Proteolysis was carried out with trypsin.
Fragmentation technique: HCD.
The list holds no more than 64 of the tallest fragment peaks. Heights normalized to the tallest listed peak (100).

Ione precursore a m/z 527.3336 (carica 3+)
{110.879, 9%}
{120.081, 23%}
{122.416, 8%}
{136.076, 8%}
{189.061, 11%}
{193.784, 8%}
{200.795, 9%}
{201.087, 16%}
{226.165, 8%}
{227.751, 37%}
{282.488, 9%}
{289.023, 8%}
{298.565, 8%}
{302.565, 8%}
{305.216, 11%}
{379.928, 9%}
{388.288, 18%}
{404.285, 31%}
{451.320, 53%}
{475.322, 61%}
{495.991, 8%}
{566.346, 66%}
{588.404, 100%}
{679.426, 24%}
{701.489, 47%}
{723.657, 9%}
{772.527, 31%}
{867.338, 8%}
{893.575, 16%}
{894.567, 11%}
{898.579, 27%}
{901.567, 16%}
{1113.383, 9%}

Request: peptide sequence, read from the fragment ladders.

Precursor m/z = 527.3336, charge = 3+, neutral mass = 1578.979 Da.

y fragments, read from the C-terminus, starting with one water and one proton (19.018):
y1 451.320: +432.302 = K(+304.21)
y2 566.346: +115.026 = D
y3 679.426: +113.080 = L/I
Final y -> MH+: 900.56 = an open gap

b series (read from the N-terminus; start 1.007, a proton):
b1 404.285: +403.278 = V with the terminal +304.21
b2 475.322: +71.037 = A
b3 588.404: +113.082 = L/I
b4 701.489: +113.085 = L/I
b5 772.527: +71.038 = A
b6 901.567: +129.040 = E
Mass difference, last b ion to MH+ minus H2O: 660.41 = an open gap

The matched sequence, (+304.21)-VAILAELDK(+304.21), has a theoretical mass of 1578.984 Da. Note that the steps do not separate L from I.

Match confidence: 99%
Fragment annotation: 588.404 (b(3)) | 566.346 (y(2)) | 475.322 (b(2)) | 451.320 (y(1)) | 701.489 (b(4)) | 404.285 (b(1)) | 772.527 (b(5)) | 679.426 (y(3)) | 901.567 (b(6)) | 201.087 (int AE) | 305.216 (tag ion) | 226.165 (y(1)^2)